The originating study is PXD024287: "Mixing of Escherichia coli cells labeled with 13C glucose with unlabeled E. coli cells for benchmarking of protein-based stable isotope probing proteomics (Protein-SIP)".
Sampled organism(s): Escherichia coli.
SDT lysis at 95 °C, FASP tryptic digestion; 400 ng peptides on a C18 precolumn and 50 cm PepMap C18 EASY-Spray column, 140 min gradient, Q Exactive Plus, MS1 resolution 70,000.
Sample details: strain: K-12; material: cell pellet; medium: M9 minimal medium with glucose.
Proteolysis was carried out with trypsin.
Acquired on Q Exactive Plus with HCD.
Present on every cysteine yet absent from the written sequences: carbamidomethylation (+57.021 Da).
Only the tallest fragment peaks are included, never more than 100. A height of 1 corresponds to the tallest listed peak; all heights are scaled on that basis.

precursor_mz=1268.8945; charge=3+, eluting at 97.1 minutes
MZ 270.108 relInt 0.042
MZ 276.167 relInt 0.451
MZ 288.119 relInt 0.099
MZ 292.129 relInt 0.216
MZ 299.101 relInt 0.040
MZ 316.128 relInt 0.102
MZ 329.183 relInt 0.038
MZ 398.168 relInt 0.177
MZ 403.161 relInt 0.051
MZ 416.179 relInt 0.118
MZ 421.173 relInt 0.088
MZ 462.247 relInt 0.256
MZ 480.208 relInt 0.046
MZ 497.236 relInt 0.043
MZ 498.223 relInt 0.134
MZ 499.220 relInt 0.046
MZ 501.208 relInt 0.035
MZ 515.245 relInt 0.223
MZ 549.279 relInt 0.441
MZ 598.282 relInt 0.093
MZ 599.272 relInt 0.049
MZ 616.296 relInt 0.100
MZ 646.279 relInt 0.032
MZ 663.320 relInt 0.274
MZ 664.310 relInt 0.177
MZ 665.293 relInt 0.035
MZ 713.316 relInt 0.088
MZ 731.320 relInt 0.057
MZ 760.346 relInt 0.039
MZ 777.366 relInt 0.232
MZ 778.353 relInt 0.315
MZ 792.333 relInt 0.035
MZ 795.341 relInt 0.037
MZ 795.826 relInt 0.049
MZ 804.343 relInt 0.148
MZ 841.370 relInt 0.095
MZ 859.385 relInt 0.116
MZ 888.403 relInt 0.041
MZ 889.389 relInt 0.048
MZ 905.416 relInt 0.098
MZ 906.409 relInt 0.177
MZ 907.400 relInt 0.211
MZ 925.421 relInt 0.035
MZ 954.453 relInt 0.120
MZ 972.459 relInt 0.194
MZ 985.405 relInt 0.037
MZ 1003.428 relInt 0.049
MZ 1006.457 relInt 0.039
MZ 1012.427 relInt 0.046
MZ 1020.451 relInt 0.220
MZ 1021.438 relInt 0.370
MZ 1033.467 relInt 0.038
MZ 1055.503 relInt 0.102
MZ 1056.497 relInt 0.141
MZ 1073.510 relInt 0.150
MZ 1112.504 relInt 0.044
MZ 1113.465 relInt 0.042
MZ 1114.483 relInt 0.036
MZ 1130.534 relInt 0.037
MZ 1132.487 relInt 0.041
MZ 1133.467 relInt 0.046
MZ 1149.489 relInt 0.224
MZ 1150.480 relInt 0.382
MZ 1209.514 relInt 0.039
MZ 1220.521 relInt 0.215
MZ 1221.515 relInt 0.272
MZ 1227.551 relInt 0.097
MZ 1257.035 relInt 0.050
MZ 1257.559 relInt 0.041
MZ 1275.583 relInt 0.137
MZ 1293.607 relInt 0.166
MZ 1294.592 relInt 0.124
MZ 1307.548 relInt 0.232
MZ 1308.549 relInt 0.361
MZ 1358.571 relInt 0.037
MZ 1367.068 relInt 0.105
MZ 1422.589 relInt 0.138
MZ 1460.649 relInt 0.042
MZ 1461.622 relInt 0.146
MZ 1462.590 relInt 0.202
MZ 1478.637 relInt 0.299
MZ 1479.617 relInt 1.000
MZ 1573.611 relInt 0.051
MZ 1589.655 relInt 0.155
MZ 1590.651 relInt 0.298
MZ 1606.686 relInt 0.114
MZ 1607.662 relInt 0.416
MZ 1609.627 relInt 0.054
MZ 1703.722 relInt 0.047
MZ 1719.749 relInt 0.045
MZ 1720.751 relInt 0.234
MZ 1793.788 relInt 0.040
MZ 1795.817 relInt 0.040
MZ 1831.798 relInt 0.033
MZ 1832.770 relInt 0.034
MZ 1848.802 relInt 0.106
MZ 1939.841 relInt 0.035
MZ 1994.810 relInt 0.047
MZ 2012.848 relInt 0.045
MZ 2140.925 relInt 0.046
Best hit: GETQVTDQLTGYGQWEYQIQGNSAEN[Deamidated]ENNSWTR
How sure: high, 90%
Mods: deamidation on N26 | Monoisotopic mass: 3803.6572 Da | Precursor error: +1.2 ppm | Explained intensity: 72% | Backbone bonds with an ion: 27 of 32 | Protein match: Outer membrane porin C (ompC, Q8XE41) | Taxon: Escherichia coli
Peak annotations: 270.108: b3-H2O | 276.167: y2 | 288.119: b3 | 292.129: int YQ | 316.128: int WE | 329.183: int TQV | 398.168: b4-H2O | 403.161: int EYQ-H2O | 416.179: b4 | 421.173: int EYQ | 462.247: y3 | 497.236: b5-H2O | 498.223: b5-NH3 | 501.208: int GQWE | 515.245: b5 | 549.279: y4 | 598.282: b6-H2O | 599.272: b6-NH3 | 616.296: b6 | 663.320: y5 | 713.316: b7-H2O | 731.320: b7 | 760.346: y6-NH3 | 777.366: y6 | 795.341: y14-H2O^2+ | 795.826: y14-NH3^2+ | 804.343: y14^2+ | 841.370: b8-H2O | 859.385: b8 | 888.403: y7-H2O | 889.389: y7-NH3 | 906.409: y7 | 954.453: b9-H2O | 972.459: b9 | 1003.428: y8-H2O | 1006.457: y17^2+ | 1021.438: y8 | 1055.503: b10-H2O | 1056.497: b10-NH3 | 1073.510: b10 | 1130.534: b11 | 1133.467: y9-NH3 | 1150.480: y9 | 1221.515: y10 | 1275.583: b12-H2O | 1293.607: b12 | 1308.549: y11 | 1422.589: y12 | 1460.649: b14-H2O | 1462.590: y13-NH3 | 1479.617: y13 | 1589.655: y14-H2O | 1590.651: y14-NH3 | 1607.662: y14 | 1703.722: y15-NH3 | 1720.751: y15 | 1793.788: b16 | 1831.798: y16-NH3 | 1848.802: y16 | 1939.841: b17-NH3 | 2140.925: y18